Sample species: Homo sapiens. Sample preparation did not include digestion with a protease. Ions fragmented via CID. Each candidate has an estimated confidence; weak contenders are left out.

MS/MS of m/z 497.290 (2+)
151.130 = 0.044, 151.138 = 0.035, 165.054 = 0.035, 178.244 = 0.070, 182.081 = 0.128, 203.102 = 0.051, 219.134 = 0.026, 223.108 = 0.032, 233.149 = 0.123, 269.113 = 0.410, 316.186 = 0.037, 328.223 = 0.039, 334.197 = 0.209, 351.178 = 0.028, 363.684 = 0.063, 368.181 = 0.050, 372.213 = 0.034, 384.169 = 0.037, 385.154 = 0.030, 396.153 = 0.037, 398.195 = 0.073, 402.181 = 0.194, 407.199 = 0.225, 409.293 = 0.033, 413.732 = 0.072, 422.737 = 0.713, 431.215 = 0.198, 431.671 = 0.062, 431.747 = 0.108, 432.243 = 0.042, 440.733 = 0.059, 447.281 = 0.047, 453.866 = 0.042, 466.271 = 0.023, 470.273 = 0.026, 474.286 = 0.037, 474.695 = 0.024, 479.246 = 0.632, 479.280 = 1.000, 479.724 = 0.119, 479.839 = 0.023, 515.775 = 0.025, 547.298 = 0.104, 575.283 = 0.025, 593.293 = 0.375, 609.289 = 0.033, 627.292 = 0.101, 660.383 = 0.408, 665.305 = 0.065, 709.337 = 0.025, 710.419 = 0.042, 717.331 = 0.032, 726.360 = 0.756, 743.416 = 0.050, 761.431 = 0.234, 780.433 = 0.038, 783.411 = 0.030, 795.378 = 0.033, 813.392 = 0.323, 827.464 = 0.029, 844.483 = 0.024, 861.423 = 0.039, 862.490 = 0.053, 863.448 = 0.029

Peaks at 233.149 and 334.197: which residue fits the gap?
They sit 101.048 apart, and that matches threonine (T) (residue mass 101.048).

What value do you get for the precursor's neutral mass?
992.565 Da, found by subtracting 1.00728 from the m/z and multiplying the difference by 2.

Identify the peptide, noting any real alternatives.
NHVPVITTL - very strong, 99%

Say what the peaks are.
233.15 → y2
334.20 → y3
447.28 → y4
351.18 → b3
547.30 → b5
660.38 → b6
761.43 → b7
431.75 → b8(2+)
316.19 → y3-H2O
743.42 → b7-H2O
372.21 → b7-H2O(2+)
422.74 → b8-H2O(2+)

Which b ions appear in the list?
b3, b5, b6, b7 and b8.

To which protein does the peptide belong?
Ankyrin repeat domain-containing protein 54 (ANKRD54, Q6NXT1), residues 187 to 195.

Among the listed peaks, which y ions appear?
y2, y3 and y4.

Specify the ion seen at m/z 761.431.
m/z 761.431 is labelled b7, which refers to the first 7 residues (NHVPVIT), charge 1+.